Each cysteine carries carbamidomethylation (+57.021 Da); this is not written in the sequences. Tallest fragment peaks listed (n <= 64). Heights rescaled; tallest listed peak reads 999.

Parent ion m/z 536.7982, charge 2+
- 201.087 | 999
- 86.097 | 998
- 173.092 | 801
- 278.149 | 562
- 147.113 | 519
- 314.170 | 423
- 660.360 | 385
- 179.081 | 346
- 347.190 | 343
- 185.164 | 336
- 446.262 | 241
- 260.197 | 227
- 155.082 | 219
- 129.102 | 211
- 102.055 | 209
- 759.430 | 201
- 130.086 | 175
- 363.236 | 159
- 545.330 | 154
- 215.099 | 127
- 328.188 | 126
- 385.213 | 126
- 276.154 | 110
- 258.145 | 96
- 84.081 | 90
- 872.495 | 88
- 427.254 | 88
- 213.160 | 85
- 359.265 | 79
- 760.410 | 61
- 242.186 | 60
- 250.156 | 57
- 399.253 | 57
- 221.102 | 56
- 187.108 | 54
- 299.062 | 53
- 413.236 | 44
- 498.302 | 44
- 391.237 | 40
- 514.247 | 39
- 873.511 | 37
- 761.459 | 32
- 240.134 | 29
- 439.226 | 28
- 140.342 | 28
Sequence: AELVDVVAEK (0.99)
Mods: none
Molecular formula: C47H81N11O17
Calculated monoisotopic mass: 1071.5812 Da
Mass error: +0.6 ppm
Backbone bonds with an ion: 8 of 9
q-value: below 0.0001
Protein: Large ribosomal subunit protein uL10 (rplJ, Q04JZ3)
Protein positions: 10-19
What each peak is: 147.113 y1, 276.154 y2, 347.190 y3, 446.262 y4, 545.330 y5, 660.360 y6, 759.430 y7, 872.495 y8, 201.087 b2, 314.170 b3, 413.236 b4, 129.102 y1-H2O, 130.086 y1-NH3, 258.145 y2-H2O, 173.092 a2, 185.164 internal LV-CO, 213.160 internal LV, 328.188 internal LVD, 427.254 internal LVDV, 84.081 Imm-K-NH3, 86.097 Imm-L/I, 102.055 Imm-E

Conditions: The study's record names Streptococcus pneumoniae TIGR4 and Streptococcus pneumoniae D39. Digestion enzyme: trypsin. Instrument for these spectra: Q Exactive HF.